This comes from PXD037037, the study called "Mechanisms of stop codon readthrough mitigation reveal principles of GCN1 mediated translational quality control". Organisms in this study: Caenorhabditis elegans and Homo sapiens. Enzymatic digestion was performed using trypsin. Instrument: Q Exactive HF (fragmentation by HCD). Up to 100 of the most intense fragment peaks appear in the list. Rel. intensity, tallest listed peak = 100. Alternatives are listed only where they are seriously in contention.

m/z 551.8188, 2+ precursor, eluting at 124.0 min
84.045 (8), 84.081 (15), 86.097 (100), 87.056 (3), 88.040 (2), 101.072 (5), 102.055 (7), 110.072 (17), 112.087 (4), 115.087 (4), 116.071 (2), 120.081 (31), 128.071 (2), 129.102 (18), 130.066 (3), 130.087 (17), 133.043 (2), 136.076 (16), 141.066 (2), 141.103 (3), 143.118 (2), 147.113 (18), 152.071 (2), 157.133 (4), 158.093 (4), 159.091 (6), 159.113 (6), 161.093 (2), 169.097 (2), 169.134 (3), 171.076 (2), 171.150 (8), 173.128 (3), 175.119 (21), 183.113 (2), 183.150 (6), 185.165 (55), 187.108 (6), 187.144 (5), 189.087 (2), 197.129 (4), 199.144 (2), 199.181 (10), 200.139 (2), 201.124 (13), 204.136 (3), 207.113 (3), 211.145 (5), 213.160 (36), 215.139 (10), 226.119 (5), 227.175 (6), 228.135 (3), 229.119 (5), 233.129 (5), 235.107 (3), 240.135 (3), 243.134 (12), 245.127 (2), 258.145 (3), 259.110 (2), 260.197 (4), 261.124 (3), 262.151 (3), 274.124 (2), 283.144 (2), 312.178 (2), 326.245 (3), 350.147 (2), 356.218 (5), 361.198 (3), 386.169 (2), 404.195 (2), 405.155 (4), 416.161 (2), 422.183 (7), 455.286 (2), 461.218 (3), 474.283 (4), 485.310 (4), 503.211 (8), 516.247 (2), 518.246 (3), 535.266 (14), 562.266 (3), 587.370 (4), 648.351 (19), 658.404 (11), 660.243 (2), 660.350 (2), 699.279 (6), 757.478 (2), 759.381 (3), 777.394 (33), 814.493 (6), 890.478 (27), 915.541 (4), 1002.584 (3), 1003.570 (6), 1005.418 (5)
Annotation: y1 (175.119), y2 (262.151), y3 (422.183), y4 (535.266), y5 (648.351), y6 (777.394), y7 (890.478), y8 (1003.570), b2 (213.160), b3 (326.245), b4 (455.286), y1-NH3 (158.093), y2-NH3 (245.127), y3-NH3 (405.155), y6-H2O (759.381), a2 (185.165), internal-LI-CO (199.181), internal-IE-CO (215.139), internal-LI (227.175), internal-IE (243.134), internal-LC[+57.0215] (274.124), internal-LIE (356.218), internal-EILC[+57.0215] (516.247), imm E-H2O (84.045), imm L/I (86.097), imm E (102.055), imm R-NH3 (112.087), imm C(cam) (133.043)
Putative peptide: VLIEILC[+57.0215]SR
Match probability: 99%
Calculated mass: 1101.6216 Da | Mass error: +1.3 ppm | Intensity explained: 52% | Bond coverage: 8 of 8 | Precursor neutral mass: 1101.623 Da | Specificity: one end was not made by the enzyme | Order taken from the database: none